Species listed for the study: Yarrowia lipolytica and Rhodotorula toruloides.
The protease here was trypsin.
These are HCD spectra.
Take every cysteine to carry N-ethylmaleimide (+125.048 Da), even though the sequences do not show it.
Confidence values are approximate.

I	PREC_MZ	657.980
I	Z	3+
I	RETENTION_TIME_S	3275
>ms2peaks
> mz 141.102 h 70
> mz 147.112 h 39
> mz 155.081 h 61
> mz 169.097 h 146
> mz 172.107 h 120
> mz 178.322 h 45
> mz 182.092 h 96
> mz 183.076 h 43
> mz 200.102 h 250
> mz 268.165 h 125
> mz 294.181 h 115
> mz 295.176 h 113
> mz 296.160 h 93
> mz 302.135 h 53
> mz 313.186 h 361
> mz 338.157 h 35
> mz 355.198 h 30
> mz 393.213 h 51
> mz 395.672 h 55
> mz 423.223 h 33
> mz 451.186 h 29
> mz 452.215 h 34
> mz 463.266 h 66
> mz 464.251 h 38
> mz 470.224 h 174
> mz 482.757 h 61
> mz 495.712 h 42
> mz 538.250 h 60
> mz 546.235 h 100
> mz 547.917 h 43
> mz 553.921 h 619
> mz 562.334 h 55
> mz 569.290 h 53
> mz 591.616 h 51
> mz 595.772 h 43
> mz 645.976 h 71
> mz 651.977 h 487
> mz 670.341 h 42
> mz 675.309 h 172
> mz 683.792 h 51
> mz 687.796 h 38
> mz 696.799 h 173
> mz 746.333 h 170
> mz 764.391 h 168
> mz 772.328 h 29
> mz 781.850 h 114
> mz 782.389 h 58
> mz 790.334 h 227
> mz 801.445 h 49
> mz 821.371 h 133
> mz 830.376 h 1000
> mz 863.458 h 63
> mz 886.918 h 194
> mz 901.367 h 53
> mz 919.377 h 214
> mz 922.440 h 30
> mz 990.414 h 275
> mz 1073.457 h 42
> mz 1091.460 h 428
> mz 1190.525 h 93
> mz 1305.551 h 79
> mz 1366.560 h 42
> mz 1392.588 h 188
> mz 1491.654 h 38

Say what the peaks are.
147.112 is y1, 294.181 is y2, 423.223 is y3, 538.250 is y4, 675.309 is y5, 338.157 is y5++, 790.334 is y6, 395.672 is y6++, 919.377 is y7, 990.414 is y8, 495.712 is y8++, 1091.460 is y9, 546.235 is y9++, 1190.525 is y10, 595.772 is y10++, 1305.551 is y11, 1392.588 is y12, 696.799 is y12++, 1491.654 is y13, 746.333 is y13++, 781.850 is y14++, 830.376 is y15++, 553.921 is y15+++, 886.918 is y16++, 591.616 is y16+++, 922.440 is y17++, 200.102 is b2, 313.186 is b3, 772.328 is y6-H2O, 901.367 is y7-H2O, 451.186 is y7-H2O++, 1073.457 is y9-H2O, 687.796 is y12-H2O++, 821.371 is y15-H2O++, 182.092 is b2-H2O, 183.076 is b2-NH3, 295.176 is b3-H2O, 296.160 is b3-NH3, 393.213 is b4-NH3, 463.266 is b5-H2O, 464.251 is b5-NH3, 562.334 is b6-H2O, 764.391 is b8-H2O, 863.458 is b9-H2O, 172.107 is a2, 651.977 is p-H2O+++, 141.102 is int(PA-CO), 169.097 is int(PA), 268.165 is int(PAV), 302.135 is int(VSD), 355.198 is int(PAVS), 470.224 is int(PAVSD), 569.290 is int(PAVSDV)

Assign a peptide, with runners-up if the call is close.
1) QALPAVSDVTAEN(deam)HDEFK: 99%